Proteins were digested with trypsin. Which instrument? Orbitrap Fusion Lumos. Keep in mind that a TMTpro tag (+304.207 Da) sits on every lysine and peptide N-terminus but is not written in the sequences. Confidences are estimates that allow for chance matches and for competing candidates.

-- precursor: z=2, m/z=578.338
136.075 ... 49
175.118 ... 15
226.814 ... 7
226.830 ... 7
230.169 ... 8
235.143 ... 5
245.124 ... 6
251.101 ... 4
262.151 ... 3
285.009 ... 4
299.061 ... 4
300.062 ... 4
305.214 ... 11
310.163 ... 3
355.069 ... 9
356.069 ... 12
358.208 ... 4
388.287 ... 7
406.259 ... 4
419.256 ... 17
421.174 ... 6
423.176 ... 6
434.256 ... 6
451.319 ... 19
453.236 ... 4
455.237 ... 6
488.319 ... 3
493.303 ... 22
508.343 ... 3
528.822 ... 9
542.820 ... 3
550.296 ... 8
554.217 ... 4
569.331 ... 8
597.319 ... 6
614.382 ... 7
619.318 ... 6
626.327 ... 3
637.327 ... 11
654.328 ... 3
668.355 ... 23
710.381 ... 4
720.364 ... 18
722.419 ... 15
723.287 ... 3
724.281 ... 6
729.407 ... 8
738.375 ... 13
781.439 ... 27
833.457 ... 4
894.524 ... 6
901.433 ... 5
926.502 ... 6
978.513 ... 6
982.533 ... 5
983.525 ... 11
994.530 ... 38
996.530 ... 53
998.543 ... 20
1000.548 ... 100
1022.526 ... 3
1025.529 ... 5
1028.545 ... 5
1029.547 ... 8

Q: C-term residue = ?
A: The residue is arginine (R).

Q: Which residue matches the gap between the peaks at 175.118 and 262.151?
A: The separation is 87.033, consistent with serine (S) at residue mass 87.032.

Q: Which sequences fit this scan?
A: EYALLSR [almost certain, 99%]

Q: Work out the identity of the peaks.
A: 136.075 is immonium Y, 175.118 is y1, 245.124 is y2-NH3, 262.151 is y2, 305.214 is whole tag, 358.208 is y3-NH3, 406.259 is a1, 434.256 is b1, 488.319 is y4, 569.331 is p-H2O(2+), 597.319 is b2, 668.355 is b3, 722.419 is y6, 781.439 is b4, 894.524 is b5